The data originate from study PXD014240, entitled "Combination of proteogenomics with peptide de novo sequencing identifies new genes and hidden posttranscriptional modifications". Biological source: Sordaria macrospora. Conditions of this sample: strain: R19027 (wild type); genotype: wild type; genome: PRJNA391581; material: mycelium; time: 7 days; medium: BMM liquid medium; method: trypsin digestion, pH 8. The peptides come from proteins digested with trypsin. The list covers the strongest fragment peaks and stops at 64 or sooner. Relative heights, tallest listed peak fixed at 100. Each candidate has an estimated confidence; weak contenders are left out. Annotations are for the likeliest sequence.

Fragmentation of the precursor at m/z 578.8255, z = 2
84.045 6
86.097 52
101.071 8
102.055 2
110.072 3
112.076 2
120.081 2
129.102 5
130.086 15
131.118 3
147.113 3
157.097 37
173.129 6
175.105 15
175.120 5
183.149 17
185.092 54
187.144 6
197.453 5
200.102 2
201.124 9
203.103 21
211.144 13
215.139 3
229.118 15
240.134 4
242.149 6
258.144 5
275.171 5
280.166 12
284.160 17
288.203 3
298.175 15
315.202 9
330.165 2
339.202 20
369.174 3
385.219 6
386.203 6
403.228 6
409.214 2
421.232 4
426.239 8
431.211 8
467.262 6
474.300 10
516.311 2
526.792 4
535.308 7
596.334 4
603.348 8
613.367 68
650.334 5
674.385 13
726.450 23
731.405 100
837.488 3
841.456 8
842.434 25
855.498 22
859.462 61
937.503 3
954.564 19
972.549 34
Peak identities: 175.120: y1, 288.203: y2, 474.300: y4, 603.348: y5, 674.385: y6, 731.405: y7, 859.462: y8, 972.549: y9, 535.308: y10++, 185.092: b2, 298.175: b3, 426.239: b4, 841.456: y8-H2O, 842.434: y8-NH3, 421.232: y8-H2O++, 526.792: y10-NH3++, 280.166: b3-H2O, 409.214: b4-NH3, 157.097: a2, 183.149: internal PL-CO, 211.144: internal PL, 242.149: internal LQ, 339.202: internal PLQ, 467.262: internal PLQGA, 84.045: imm E-H2O, 86.097: imm L/I, 101.071: imm Q, 102.055: imm E
Best match: SPLQGAESVLR, probability 90%
PTMs: none | Monoisotopic mass: 1155.6248 Da | Error: +10.1 ppm | Share of listed intensity explained: 62% | Protein: UBC core domain-containing protein (SMACR_07552, A0A8S9A1G8) | Position in protein: 117-127 | Species: Sordaria macrospora | Residues whose order the peaks leave open: S8-V9